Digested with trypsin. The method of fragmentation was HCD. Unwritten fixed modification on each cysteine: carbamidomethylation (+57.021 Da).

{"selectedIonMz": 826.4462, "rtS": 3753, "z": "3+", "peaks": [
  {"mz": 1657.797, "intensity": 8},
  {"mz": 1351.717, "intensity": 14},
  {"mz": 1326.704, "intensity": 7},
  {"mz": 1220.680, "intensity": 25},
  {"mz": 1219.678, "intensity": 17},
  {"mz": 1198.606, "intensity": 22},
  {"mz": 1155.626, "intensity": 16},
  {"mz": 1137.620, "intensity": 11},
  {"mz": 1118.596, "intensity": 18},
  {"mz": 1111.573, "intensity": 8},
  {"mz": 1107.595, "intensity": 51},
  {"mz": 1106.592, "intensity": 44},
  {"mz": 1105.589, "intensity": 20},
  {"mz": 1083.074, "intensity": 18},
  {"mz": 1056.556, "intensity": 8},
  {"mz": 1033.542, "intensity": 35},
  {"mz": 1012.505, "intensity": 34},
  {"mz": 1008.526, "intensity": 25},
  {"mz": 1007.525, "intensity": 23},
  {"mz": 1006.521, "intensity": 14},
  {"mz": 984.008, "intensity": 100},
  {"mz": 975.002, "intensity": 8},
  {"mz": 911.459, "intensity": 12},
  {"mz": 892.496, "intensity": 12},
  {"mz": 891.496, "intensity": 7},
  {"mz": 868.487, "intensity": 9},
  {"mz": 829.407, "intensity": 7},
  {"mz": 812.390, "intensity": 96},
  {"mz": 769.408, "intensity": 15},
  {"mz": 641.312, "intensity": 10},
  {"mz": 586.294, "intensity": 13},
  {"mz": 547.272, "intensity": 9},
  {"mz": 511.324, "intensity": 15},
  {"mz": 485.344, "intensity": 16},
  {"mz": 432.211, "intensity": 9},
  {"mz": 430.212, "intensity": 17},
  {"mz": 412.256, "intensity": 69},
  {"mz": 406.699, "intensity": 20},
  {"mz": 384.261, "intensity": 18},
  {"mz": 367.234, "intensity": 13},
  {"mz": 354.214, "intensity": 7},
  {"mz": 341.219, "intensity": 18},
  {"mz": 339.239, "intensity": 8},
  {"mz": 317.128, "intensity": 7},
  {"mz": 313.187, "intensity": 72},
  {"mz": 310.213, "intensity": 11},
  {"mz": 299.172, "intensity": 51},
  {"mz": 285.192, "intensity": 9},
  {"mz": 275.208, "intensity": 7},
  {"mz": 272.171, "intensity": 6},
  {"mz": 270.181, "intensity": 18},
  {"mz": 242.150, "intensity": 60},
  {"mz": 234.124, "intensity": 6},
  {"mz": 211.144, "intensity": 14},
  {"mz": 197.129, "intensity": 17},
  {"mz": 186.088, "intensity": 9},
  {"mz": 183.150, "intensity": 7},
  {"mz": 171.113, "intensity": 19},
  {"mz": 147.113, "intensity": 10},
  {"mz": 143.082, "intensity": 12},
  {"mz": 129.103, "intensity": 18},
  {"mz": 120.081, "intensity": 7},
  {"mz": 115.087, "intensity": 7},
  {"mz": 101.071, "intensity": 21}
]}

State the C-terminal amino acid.
R (arginine).

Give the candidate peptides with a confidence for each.
AAVAVVPLVSEDKSVTVPEAENPR (prob. 99%)

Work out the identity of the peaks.
272.171: y2 | 586.294: y5 | 812.390: y7 | 406.699: y7(2+) | 911.459: y8 | 1012.505: y9 | 1111.573: y10 | 1198.606: y11 | 1326.704: y12 | 1657.797: y15 | 829.407: y15(2+) | 984.008: y18(2+) | 1033.542: y19(2+) | 1083.074: y20(2+) | 1118.596: y21(2+) | 143.082: b2 | 242.150: b3 | 313.187: b4 | 412.256: b5 | 511.324: b6 | 975.002: y18-H2O(2+) | 115.087: a2 | 285.192: a4 | 384.261: a5 | 171.113: internal AV | 183.150: internal PL-CO | 197.129: internal VP | 211.144: internal PL | 270.181: internal VAV | 310.213: internal VPL | 341.219: internal AVAV | 367.234: internal AVVP | 641.312: internal PLVSED

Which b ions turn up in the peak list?
b2, b3, b4, b5 and b6.

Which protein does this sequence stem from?
Zinc finger CCCH domain-containing protein 11A (ZC3H11A, O75152), residues 700 to 723.

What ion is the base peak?
Ion y18(2+) is the peak at m/z 984.008: the last 18 residues (PLVSEDKSVTVPEAENPR), charge 2+.